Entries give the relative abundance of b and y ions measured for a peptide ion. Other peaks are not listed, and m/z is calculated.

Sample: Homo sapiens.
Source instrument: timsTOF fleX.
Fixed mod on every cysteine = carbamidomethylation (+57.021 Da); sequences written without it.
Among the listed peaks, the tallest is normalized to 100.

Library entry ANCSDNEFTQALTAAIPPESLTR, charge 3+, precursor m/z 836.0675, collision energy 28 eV
(400.219 61%) y7^2 | (456.761 100%) y8^2 | (548.177 44%) b5 | (702.378 27%) y6 | (799.431 69%) y7 |
(912.515 62%) y8 | (938.331 21%) b8 | (983.552 42%) y9 | (1452.606 37%) b13 | (1523.643 46%) b14

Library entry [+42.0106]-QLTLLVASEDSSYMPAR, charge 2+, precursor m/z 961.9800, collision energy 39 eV
(246.156 41%) y2 | (385.208 100%) b3 | (498.292 61%) b4 | (1199.615 8%) b11 | (1425.668 52%) y13 |
(1580.751 29%) b14

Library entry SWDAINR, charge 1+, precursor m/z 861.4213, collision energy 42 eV
(389.146 58%) b3 | (402.246 100%) y3 | (460.183 59%) b4 | (473.283 76%) y4 | (573.267 44%) b5

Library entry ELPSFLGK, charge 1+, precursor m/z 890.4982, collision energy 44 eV
(317.218 44%) y3 | (464.287 39%) y4 | (574.287 91%) b5 | (648.372 100%) y6 | (687.371 90%) b6 |
(744.393 32%) b7 | (761.456 66%) y7

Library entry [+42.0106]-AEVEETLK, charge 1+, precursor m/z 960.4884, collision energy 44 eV
(243.098 100%) b2 | (342.166 52%) b3 | (471.209 65%) b4 | (490.287 62%) y4 | (600.251 89%) b5 |
(619.330 49%) y5 | (701.299 68%) b6 | (718.398 40%) y6 | (847.441 55%) y7

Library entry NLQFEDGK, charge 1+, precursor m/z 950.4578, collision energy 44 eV
(356.193 67%) b3 | (448.204 67%) y4 | (503.261 100%) b4 | (595.272 88%) y5 | (632.304 72%) b5 |
(723.331 73%) y6 | (804.352 55%) b7 | (836.415 70%) y7

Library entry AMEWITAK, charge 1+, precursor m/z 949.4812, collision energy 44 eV
(319.198 72%) y3 | (332.127 79%) b3 | (518.207 65%) b4 | (631.291 68%) b5 | (732.339 42%) b6 |
(747.404 29%) y6 | (803.376 100%) b7